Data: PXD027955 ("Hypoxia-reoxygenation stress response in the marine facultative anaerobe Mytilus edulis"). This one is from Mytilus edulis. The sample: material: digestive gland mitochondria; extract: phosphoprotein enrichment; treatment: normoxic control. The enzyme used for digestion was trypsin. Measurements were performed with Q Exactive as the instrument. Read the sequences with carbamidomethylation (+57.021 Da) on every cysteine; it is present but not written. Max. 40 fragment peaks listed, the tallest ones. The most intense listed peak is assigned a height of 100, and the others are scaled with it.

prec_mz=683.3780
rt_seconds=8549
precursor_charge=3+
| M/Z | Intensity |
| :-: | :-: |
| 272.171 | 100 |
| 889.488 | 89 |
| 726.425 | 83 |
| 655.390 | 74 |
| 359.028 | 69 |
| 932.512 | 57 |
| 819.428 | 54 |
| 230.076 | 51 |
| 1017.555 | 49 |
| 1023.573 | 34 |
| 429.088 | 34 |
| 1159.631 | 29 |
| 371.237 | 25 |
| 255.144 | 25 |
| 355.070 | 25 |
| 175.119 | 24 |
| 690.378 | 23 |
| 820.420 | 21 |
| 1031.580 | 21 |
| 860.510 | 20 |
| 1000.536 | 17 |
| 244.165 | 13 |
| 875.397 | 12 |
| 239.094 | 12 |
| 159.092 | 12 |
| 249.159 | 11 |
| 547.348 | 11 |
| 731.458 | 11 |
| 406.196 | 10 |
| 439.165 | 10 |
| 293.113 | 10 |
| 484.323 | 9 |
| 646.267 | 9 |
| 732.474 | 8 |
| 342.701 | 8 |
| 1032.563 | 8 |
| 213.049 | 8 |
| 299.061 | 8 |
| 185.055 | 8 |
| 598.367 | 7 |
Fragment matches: 175.119 (y1 +R) | 272.171 (y2 +P) | 371.237 (y3 +V) | 484.323 (y4 +I) | 598.367 (y5 +N) | 655.390 (y6 +G) | 726.425 (y7 +A) | 889.488 (y8 +Y) | 1017.555 (y9 +Q) | 690.378 (b6) | 819.428 (b7 +E) | 932.512 (b8 +L) | 1031.580 (b9 +V) | 1159.631 (b10 +Q) | 255.144 (y2-NH3) | 1000.536 (y9-NH3) | 293.113 (YE internal) | 406.196 (LYE internal)
Putative IDs: {"KVADLYELVQYAGNIVPR": "very high"}
Calculated monoisotopic mass: 2047.1102 Da
Precursor mass error: +0.9 ppm
Cleavages seen: 12 of 17
Protein's organism: Mytilus edulis
Measured neutral mass: 2047.112 Da
Order not shown by the fragments: K1-Y6